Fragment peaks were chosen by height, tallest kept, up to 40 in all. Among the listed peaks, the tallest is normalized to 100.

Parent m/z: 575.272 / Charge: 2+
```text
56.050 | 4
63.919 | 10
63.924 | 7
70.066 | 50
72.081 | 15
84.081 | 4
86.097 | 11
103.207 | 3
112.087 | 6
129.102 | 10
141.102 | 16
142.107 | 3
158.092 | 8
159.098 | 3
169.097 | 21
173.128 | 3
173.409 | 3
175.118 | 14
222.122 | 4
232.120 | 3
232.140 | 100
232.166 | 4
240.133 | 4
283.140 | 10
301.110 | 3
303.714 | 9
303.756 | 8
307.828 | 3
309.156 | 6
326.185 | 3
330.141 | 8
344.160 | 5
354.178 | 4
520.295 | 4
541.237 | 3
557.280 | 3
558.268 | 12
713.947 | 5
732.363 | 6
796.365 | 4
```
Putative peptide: APANPDM(+15.99)VYR
Reliability: 90%
Modified residues: oxidation on M7 | Formula: C49H76N14O16S | Calculated monoisotopic mass: 1148.5284 Da | Explained intensity: 40% | Bond coverage: 4 of 9 | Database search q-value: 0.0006 | Measured neutral mass: 1148.529 Da
Assigned peaks:
```text
56.050 | 4 unknown
63.919 | 10 unknown
63.924 | 7 unknown
70.066 | 50 imm. P
72.081 | 15 imm. V
84.081 | 4 unknown
86.097 | 11 unknown
103.207 | 3 unknown
112.087 | 6 imm. R-NH3
129.102 | 10 unknown
141.102 | 16 a2
142.107 | 3 unknown
158.092 | 8 y1-NH3
159.098 | 3 unknown
169.097 | 21 b2
173.128 | 3 unknown
173.409 | 3 unknown
175.118 | 14 y1
222.122 | 4 b3-H2O
232.120 | 3 unknown
232.140 | 100 unknown
232.166 | 4 unknown
240.133 | 4 b3
283.140 | 10 int PAN
301.110 | 3 unknown
303.714 | 9 unknown
303.756 | 8 unknown
307.828 | 3 unknown
309.156 | 6 unknown
326.185 | 3 unknown
330.141 | 8 unknown
344.160 | 5 unknown
354.178 | 4 b4
520.295 | 4 unknown
541.237 | 3 unknown
557.280 | 3 unknown
558.268 | 12 unknown
713.947 | 5 unknown
732.363 | 6 y6-CH4SO
796.365 | 4 y6
```

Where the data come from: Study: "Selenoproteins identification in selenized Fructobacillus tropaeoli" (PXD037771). The biological source of the sample is Fructobacillus tropaeoli. Cleaved with trypsin. Peptides were fragmented with HCD and the spectra were recorded on Q Exactive HF.